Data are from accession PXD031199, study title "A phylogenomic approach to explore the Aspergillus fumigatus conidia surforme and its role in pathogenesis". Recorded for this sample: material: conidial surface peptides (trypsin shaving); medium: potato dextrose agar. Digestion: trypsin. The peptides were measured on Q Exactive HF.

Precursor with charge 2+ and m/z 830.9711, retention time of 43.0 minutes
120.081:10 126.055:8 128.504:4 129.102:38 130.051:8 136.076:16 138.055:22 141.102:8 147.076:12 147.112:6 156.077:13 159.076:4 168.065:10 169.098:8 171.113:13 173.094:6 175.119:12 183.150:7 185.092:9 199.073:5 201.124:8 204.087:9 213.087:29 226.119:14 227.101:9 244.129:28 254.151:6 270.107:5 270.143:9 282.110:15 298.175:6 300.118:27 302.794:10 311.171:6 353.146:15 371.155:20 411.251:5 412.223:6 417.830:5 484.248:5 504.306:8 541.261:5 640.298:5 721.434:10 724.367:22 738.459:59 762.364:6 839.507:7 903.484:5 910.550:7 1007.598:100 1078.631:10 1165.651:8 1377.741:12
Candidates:
1) LGLPDSAPATPPKQLR: 0.50
2) IGLPDSAPATPPKQLR: 0.50
I/L variants: identical fragment masses.
Precursor neutral mass: 1659.928 Da
Ion assignments for the leading candidate:
120.081 10 none
126.055 8 none
128.504 4 none
129.102 38 none
130.051 8 none
136.076 16 none
138.055 22 none
141.102 8 none
147.076 12 none
147.112 6 none
156.077 13 none
159.076 4 none
168.065 10 none
169.098 8 none
171.113 13 b2
173.094 6 none
175.119 12 y1
183.150 7 none
185.092 9 none
199.073 5 none
201.124 8 none
204.087 9 none
213.087 29 none
226.119 14 none
227.101 9 none
244.129 28 none
254.151 6 none
270.107 5 none
270.143 9 internal-PAT
282.110 15 internal-PDS-H2O
298.175 6 none
300.118 27 internal-PDS
302.794 10 none
311.171 6 none
353.146 15 none
371.155 20 internal-PDSA
411.251 5 none
412.223 6 none
417.830 5 none
484.248 5 none
504.306 8 y9++
541.261 5 none
640.298 5 none
721.434 10 y6-NH3
724.367 22 none
738.459 59 y6
762.364 6 none
839.507 7 y7
903.484 5 none
910.550 7 y8
1007.598 100 y9
1078.631 10 y10
1165.651 8 y11
1377.741 12 y13